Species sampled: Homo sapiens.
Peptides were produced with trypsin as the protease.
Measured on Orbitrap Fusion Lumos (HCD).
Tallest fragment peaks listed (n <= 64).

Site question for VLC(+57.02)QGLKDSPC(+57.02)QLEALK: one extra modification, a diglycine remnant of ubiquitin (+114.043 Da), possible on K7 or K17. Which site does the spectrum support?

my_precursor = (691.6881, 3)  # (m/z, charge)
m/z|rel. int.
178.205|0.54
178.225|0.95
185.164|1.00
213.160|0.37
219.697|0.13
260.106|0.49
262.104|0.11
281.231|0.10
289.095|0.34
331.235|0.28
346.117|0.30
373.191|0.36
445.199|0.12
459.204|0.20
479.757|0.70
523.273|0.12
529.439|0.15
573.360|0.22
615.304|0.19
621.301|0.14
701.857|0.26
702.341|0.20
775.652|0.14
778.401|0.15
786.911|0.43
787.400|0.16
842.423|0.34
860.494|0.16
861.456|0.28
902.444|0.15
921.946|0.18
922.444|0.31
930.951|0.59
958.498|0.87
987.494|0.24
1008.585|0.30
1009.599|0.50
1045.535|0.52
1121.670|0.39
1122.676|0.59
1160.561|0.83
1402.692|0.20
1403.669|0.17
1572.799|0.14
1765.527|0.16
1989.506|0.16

The modification must be on K7, not on K17, to fit y8 2+ at 479.757, y8 at 958.498 and y10 at 1160.561. The site is K7: VLC(+57.02)QGLK(+114.04)DSPC(+57.02)QLEALK.

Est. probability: 99%
Fragment matches: 331.235 = y3, 573.360 = y5, 861.456 = y7, 958.498 = y8, 479.757 = y8 2+, 1045.535 = y9, 523.273 = y9 2+, 1160.561 = y10, 1402.692 = y11, 701.857 = y11 2+, 1572.799 = y13, 786.911 = y13 2+, 930.951 = y15 2+, 987.494 = y16 2+, 213.160 = b2, 373.191 = b3, 778.401 = y13-NH3 2+, 842.423 = y14-NH3 2+, 921.946 = y15-H2O 2+, 922.444 = y15-NH3 2+, 185.164 = a2, 289.095 = C(+57.02)Q internal, 346.117 = C(+57.02)QG internal, 459.204 = LC(+57.02)QG internal